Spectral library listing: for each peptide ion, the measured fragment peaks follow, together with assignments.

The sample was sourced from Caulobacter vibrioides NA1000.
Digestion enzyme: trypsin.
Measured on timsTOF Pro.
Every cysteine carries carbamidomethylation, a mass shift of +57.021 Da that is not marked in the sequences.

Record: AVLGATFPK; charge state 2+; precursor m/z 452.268
212.10	6	?
226.16	4	?
235.11	6	?
244.17	16	y2
258.16	5	?
277.11	6	?
294.14	3	?
298.17	5	?
306.13	6	?
307.21	4	?
308.10	5	?
309.15	4	?
312.22	4	?
316.61	6	?
325.19	4	?
327.15	6	?
331.17	4	?
331.19	5	?
332.18	6	?
337.64	6	?
343.18	5	?
359.17	5	?
367.21	6	y7 2+
375.24	4	?
378.19	4	?
391.23	16	y3
399.20	5	?
400.22	5	?
408.24	4	y8-NH3 2+
418.18	7	?
422.24	5	?
426.66	4	?
427.23	3	?
427.24	3	?
428.22	5	?
429.19	3	?
442.23	4	?
445.24	5	?
459.78	7	?
462.27	6	?
465.26	8	?
465.27	7	?
472.26	5	?
485.24	3	?
490.27	4	?
501.23	3	?
511.25	4	?
512.26	5	?
523.33	4	?
529.29	4	?
532.29	3	?
542.75	4	?
545.30	4	y5-H2O
552.24	3	?
563.25	4	?
563.30	5	?
563.32	25	y5
568.82	5	?
569.31	4	?
585.30	3	?
585.37	4	?
588.32	8	?
589.36	3	?
589.38	3	?
593.29	3	?
597.35	3	?
607.36	3	?
620.34	100	y6
620.40	3	?
621.32	5	?
621.38	4	?
622.33	6	?
623.35	4	?
626.41	3	?
628.36	21	?
628.38	6	?
628.40	4	?
631.28	3	?
645.37	5	?
660.34	3	?
662.36	4	?
677.40	6	?
688.40	3	?
692.37	13	?
693.34	7	?
699.39	3	?
701.83	6	?
716.41	5	y7-NH3
727.39	3	?
728.41	3	?
733.43	59	y7
733.53	3	?
734.41	6	?
734.49	3	?
736.44	4	?
741.46	3	?
763.38	3	?
773.45	9	?
775.45	4	?
832.49	4	y8
Probability correct: 0.99

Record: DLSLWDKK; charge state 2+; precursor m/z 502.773
201.12	13	a2
209.16	2	?
216.14	2	?
226.12	5	?
229.11	2	?
229.12	6	b2
239.15	2	?
243.14	2	?
246.14	2	?
255.10	1	?
257.16	1	?
258.18	2	y2-NH3
274.18	4	?
274.20	2	?
275.14	2	?
275.21	9	y2
276.06	2	?
285.09	2	?
288.15	2	a3
298.14	2	b3-H2O
298.21	2	?
302.11	1	?
316.15	7	b3
324.20	2	?
341.11	2	?
342.21	5	?
345.20	2	y5 2+
364.67	2	?
368.23	2	?
369.19	2	?
372.72	2	?
376.13	2	?
388.72	4	y6 2+
389.15	1	?
389.21	8	?
390.23	10	y3
393.21	2	?
396.16	1	?
401.23	4	?
411.22	7	?
411.23	2	?
413.18	3	?
414.17	2	?
415.20	4	internal LWD
416.19	1	?
420.72	2	?
427.29	2	?
429.23	4	b4
430.21	8	internal WDK
432.80	1	?
436.25	2	y7-H2O 2+
436.26	2	?
436.76	2	?
441.74	2	?
445.26	4	y7 2+
445.76	5	?
448.21	1	?
450.75	2	?
474.25	2	?
485.26	2	?
493.76	2	parent-H2O 2+
494.27	3	?
504.79	2	?
532.21	5	?
544.34	1	?
549.24	23	?
558.30	8	y4-H2O
576.31	41	y4
579.25	2	?
599.25	1	?
630.33	2	?
644.33	3	?
648.35	2	?
662.33	52	?
662.40	1	?
664.28	2	?
664.39	1	?
670.13	2	?
684.40	1	?
689.39	35	y5
692.33	1	?
697.42	2	?
714.42	2	?
730.34	5	b6
742.39	3	?
743.38	2	?
758.42	8	y6-H2O
759.39	3	?
775.35	1	?
775.42	100	?
776.40	10	?
778.39	2	?
778.43	22	?
779.50	2	?
876.43	1	?
887.45	2	?
894.48	2	?
904.46	12	?
905.43	6	?
1004.54	20	parent
Probability correct: 0.99